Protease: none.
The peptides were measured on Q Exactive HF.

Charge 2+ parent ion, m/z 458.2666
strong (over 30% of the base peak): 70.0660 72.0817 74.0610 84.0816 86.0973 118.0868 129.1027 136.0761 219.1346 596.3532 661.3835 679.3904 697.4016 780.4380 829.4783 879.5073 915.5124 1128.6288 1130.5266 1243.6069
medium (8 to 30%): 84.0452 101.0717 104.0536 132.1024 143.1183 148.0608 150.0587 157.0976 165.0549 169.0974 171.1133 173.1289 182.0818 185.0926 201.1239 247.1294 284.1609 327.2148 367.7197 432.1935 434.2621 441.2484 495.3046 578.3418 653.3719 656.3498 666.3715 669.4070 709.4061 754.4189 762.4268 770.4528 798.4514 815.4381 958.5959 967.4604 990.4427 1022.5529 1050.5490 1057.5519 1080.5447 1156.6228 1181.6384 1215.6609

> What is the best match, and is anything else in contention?
AVRPATTTV (99%)

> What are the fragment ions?
118.0868 (y1) | 219.1346 (y2) | 171.1133 (b2) | 327.2148 (b3) | 495.3046 (b5) | 596.3532 (b6) | 697.4016 (b7) | 798.4514 (b8) | 201.1239 (y2-H2O) | 578.3418 (b6-H2O) | 679.3904 (b7-H2O) | 780.4380 (b8-H2O) | 143.1183 (a2) | 669.4070 (a7) | 770.4528 (a8) | 70.0660 (immonium P) | 72.0817 (immonium V) | 74.0610 (immonium T)

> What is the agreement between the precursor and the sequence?
Using the theoretical m/z of 458.2665, one obtains an error of +0.1 ppm.

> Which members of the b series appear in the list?
b2, b3, b5, b6, b7 and b8.